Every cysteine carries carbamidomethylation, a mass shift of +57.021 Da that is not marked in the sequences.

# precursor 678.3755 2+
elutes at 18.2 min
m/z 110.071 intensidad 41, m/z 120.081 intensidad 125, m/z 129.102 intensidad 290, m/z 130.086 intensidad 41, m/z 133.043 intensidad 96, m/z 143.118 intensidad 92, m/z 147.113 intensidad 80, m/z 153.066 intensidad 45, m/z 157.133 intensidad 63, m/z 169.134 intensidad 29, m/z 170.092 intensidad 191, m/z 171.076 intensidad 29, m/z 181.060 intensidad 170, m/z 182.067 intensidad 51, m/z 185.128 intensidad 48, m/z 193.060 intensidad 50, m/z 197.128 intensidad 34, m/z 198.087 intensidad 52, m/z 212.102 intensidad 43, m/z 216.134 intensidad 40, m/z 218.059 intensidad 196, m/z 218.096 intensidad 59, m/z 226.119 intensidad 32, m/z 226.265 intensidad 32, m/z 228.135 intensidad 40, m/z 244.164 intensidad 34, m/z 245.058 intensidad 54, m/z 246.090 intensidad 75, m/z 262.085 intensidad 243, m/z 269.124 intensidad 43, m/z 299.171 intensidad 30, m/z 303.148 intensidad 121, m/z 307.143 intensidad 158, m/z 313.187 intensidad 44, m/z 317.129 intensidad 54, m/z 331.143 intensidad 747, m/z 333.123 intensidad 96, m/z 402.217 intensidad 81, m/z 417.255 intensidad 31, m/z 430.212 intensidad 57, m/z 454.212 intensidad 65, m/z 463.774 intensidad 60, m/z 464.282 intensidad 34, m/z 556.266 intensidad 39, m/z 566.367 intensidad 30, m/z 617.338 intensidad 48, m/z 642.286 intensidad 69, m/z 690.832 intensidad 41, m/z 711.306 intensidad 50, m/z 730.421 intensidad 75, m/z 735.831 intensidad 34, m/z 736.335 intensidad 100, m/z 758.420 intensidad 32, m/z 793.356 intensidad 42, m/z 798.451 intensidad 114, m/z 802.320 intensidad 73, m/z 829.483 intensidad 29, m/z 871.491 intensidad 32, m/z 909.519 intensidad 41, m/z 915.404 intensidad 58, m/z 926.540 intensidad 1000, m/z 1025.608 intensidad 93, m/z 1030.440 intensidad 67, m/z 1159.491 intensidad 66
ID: CGLVPVLAENRK (confidence 99%)
Calculated monoisotopic mass: 1354.7391 Da; Error: -2.0 ppm; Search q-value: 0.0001; Observed mass: 1354.736 Da
Fragment assignments:
m/z 110.071 intensidad 41 "unknown", m/z 120.081 intensidad 125 "unknown", m/z 129.102 intensidad 290 "y1-H2O", m/z 130.086 intensidad 41 "y1-NH3", m/z 133.043 intensidad 96 "a1", m/z 143.118 intensidad 92 "unknown", m/z 147.113 intensidad 80 "y1", m/z 153.066 intensidad 45 "unknown", m/z 157.133 intensidad 63 "internal-LA-CO", m/z 169.134 intensidad 29 "internal-VP-CO", m/z 170.092 intensidad 191 "unknown", m/z 171.076 intensidad 29 "unknown", m/z 181.060 intensidad 170 "unknown", m/z 182.067 intensidad 51 "unknown", m/z 185.128 intensidad 48 "internal-LA", m/z 193.060 intensidad 50 "unknown", m/z 197.128 intensidad 34 "internal-VP", m/z 198.087 intensidad 52 "unknown", m/z 212.102 intensidad 43 "unknown", m/z 216.134 intensidad 40 "unknown", m/z 218.059 intensidad 196 "b2", m/z 218.096 intensidad 59 "unknown", m/z 226.119 intensidad 32 "unknown", m/z 226.265 intensidad 32 "unknown", m/z 228.135 intensidad 40 "unknown", m/z 244.164 intensidad 34 "unknown", m/z 245.058 intensidad 54 "unknown", m/z 246.090 intensidad 75 "unknown", m/z 262.085 intensidad 243 "unknown", m/z 269.124 intensidad 43 "unknown", m/z 299.171 intensidad 30 "unknown", m/z 303.148 intensidad 121 "a3", m/z 307.143 intensidad 158 "unknown", m/z 313.187 intensidad 44 "unknown", m/z 317.129 intensidad 54 "unknown", m/z 331.143 intensidad 747 "b3", m/z 333.123 intensidad 96 "unknown", m/z 402.217 intensidad 81 "a4", m/z 417.255 intensidad 31 "y3", m/z 430.212 intensidad 57 "b4", m/z 454.212 intensidad 65 "unknown", m/z 463.774 intensidad 60 "y8 2+", m/z 464.282 intensidad 34 "unknown", m/z 556.266 intensidad 39 "unknown", m/z 566.367 intensidad 30 "unknown", m/z 617.338 intensidad 48 "y5", m/z 642.286 intensidad 69 "unknown", m/z 690.832 intensidad 41 "unknown", m/z 711.306 intensidad 50 "unknown", m/z 730.421 intensidad 75 "y6", m/z 735.831 intensidad 34 "unknown", m/z 736.335 intensidad 100 "unknown", m/z 758.420 intensidad 32 "unknown", m/z 793.356 intensidad 42 "unknown", m/z 798.451 intensidad 114 "unknown", m/z 802.320 intensidad 73 "unknown", m/z 829.483 intensidad 29 "y7", m/z 871.491 intensidad 32 "unknown", m/z 909.519 intensidad 41 "y8-NH3", m/z 915.404 intensidad 58 "unknown", m/z 926.540 intensidad 1000 "y8", m/z 1025.608 intensidad 93 "y9", m/z 1030.440 intensidad 67 "unknown", m/z 1159.491 intensidad 66 "unknown"

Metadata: The sample was digested using trypsin. Acquisition instrument: Orbitrap Exploris 480.